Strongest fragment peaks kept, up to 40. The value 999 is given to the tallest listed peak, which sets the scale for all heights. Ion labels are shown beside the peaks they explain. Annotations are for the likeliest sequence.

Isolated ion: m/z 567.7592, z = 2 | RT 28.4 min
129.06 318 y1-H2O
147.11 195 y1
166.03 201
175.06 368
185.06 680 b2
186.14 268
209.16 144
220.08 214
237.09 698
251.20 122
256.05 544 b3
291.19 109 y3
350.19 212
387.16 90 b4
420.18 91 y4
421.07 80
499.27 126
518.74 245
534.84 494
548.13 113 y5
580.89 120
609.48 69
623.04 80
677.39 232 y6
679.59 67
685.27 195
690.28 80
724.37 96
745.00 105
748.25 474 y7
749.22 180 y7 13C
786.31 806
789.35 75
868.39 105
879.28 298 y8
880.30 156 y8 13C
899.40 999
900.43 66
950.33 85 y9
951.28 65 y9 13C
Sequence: (ac)-AAAMAEQEGSK (99%)
Mods: acetylation on the N-terminus; Precursor error: +1.4 ppm; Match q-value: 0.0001; Observed mass: 1133.504 Da; Residues whose order the peaks leave open: A1-A2, G9-S10

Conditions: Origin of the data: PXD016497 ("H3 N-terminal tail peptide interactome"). Derived from Xenopus laevis. Sample details: material: egg extract; extract: biotinylated H3.3 N-terminal tail peptide pull-down, streptavidin beads. The digest was prepared with trypsin. Setup: Orbitrap Fusion, HCD. Fragment m/z values are accurate only to about 0.5.